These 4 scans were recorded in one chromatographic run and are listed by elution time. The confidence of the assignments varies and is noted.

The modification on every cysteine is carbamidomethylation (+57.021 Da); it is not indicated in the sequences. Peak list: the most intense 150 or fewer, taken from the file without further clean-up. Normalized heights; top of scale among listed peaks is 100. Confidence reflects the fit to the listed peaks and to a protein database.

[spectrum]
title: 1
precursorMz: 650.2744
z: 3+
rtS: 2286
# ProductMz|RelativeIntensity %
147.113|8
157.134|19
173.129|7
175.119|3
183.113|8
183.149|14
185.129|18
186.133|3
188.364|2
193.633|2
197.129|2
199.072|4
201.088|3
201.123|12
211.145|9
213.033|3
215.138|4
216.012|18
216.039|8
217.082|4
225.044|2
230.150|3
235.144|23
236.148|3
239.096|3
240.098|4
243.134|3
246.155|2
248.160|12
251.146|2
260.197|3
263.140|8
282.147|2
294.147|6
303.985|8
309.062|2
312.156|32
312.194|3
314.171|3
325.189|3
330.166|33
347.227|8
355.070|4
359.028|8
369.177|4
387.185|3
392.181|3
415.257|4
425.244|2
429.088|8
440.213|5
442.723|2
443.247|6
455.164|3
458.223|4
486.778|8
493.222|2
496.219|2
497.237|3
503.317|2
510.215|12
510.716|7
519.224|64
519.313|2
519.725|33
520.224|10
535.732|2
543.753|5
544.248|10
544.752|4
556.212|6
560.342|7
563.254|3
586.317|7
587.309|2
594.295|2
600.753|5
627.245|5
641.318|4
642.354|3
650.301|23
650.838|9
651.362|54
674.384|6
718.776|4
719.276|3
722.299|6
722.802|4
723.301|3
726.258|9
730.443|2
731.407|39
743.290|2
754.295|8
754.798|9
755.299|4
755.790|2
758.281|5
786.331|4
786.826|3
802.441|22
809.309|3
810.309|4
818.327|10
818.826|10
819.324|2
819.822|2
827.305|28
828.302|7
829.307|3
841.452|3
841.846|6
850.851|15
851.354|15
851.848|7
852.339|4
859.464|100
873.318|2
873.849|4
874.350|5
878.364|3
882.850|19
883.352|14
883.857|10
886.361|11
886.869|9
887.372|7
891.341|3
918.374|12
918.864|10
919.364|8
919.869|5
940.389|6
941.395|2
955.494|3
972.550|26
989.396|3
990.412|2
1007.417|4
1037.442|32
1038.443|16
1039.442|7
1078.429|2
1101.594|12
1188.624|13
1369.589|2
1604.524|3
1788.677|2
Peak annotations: nothing assigned
What it could be: no peptide assigned

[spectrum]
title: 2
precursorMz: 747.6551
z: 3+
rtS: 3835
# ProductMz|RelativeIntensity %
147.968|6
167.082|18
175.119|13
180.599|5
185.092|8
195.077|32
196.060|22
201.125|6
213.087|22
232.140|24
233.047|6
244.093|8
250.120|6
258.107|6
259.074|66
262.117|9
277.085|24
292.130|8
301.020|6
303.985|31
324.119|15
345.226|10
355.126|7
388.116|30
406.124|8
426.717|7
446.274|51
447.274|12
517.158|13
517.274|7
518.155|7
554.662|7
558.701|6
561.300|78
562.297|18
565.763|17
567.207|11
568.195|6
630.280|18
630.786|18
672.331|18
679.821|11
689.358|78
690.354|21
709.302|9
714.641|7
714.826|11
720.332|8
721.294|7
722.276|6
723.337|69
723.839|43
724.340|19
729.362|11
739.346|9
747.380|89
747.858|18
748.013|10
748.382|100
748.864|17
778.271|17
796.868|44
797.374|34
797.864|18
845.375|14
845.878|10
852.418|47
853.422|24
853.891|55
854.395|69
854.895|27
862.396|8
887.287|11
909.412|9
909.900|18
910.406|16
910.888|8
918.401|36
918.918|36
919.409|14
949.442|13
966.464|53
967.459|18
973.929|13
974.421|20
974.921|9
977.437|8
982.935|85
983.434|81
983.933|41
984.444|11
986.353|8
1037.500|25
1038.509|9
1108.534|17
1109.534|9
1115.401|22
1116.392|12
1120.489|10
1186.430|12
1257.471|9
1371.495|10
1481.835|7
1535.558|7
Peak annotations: y1 +R 175.119, y2 +G 232.140, y3 +I 345.226, y4 +T 446.274, y5 +D 561.300, y6 +Q 689.358, y7 +Y 852.418, y7^2 426.717, y8 +N 966.464, y9 +A 1037.500, y10 +A 1108.534, y11^2 +E[Cation:Na] 630.280, y12^2 +V 679.821, y13^2 +S 723.337, y14^2 +F 796.868, y15^2 +N 853.891, y16^2 +E 918.401, y17^2 +E 982.935, b2 +EM[Oxidation] 277.085, b3 +E 406.124, y6-17 672.331, y8-17 949.442, y13-17^2 714.826, y15-17^2 845.375, y16-18^2 909.412, y16-17^2 909.900, y17-18^2 973.929, y17-17^2 974.421, b2-64 213.087, b2-18 259.074, b3-18 388.116, b4-18 517.158, b6-18 778.271, b9-18 1115.401, b10-18 1186.430, b11-18 1257.471, b12-18 1371.495, b13-17 1535.558, int EN 244.093, int NF 262.117, int YQ 292.130, y4 iso1 447.274, y11^2 iso1 630.786, y13^2 iso1 723.839, y13^2 iso2 724.340, y14^2 iso1 797.374, y15-17^2 iso1 845.878, y7 iso1 853.422, y15^2 iso1 854.395, y15^2 iso2 854.895, y16-17^2 iso1 910.406, y8 iso1 967.459, y17-17^2 iso1 974.921, y17^2 iso1 983.434, y17^2 iso2 983.933, y17^2 iso3 984.444, y9 iso1 1038.509, y10 iso1 1109.534
What it could be:
* EM[Oxidation]EENFSVEAANYQDTIGR, carrying a sodium ion in place of a proton (+21.982 Da) at an undetermined site - probable
Protein: Vimentin (VIM, P48616); Organism: Bos taurus

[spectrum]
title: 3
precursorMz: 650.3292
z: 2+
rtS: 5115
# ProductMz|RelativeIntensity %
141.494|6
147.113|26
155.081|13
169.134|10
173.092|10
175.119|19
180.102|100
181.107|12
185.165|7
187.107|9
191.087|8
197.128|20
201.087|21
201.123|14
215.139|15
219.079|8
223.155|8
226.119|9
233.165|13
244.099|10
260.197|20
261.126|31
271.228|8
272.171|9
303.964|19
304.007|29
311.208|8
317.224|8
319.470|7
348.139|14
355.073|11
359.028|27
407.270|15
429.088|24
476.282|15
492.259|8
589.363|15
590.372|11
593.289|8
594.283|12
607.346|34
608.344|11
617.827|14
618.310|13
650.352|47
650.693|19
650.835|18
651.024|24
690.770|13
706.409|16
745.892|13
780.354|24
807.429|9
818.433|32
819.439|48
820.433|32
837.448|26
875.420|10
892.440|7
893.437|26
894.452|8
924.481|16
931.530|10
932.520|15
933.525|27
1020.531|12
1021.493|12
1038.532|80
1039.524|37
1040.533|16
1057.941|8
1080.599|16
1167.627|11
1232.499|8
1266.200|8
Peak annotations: y1 +K 147.113, y2 +L 260.197, y3 +F 407.270, y5 +AE 607.346, y6 +V 706.409, y7 +M 837.448, y8 +S 924.481, y9 +N 1038.532, y10^2 +M[Oxidation] 593.289, b2 +LM[Oxidation] 261.126, y7-18 819.439, y9-18 1020.531, y9-17 1021.493, b2-64 197.128, p-64^2 617.827, y5 iso1 608.344
What it could be:
* LM[Oxidation]NSMVAEFLK picked at isotope +1 - confident
Formula: C57H95N13O17S2; Protein: Adenylyl cyclase-associated protein (CAP2, A0A3Q1MG38); Organism: Bos taurus; Order not fixed by the main ion series: A7-E8

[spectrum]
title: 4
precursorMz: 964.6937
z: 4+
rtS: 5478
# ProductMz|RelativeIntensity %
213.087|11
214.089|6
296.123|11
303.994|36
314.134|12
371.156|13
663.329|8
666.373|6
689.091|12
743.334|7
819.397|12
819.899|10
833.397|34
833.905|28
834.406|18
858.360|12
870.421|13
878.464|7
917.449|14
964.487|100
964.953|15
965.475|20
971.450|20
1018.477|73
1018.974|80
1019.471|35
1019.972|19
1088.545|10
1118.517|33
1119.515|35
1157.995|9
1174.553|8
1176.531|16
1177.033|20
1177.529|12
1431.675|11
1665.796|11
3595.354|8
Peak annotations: y8 917.449, y10 +WA 1174.553, y12 +AW 1431.675, y14 +PH 1665.796, y14^2 833.397, y18^2 1018.477, y21^2 +GCV 1176.531, b6 743.334, b7 +D 858.360, b8 +L 971.450, b9 +F 1118.517, int PD 213.087, int PDT-18 296.123, int PDT 314.134, int PASD 371.156, y14^2 iso1 833.905, y14^2 iso2 834.406, y18^2 iso1 1018.974, y18^2 iso2 1019.471, y18^2 iso3 1019.972, b9 iso1 1119.515, y21^2 iso1 1177.033, y21^2 iso2 1177.529
What it could be:
* TVEFHEDLFPDTAGCVPASDPHAWWAGSDQQVQR picked at isotope +2 - probable
Formula: C170H241N47O55S; Protein: Coronin-7 (CORO7, Q0V8F1); Organism: Bos taurus; Order not fixed by the main ion series: T1-E6, P10-A13, G14-V16, P17-D20, P21-H22, A23-W24, W25-A26, G27-R34

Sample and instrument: Species sampled: Bos taurus. Conditions of this sample: material: hypothalamic arcuate nucleus. Cleavage enzyme: trypsin. Recorded with HCD fragmentation (instrument: Q Exactive HF).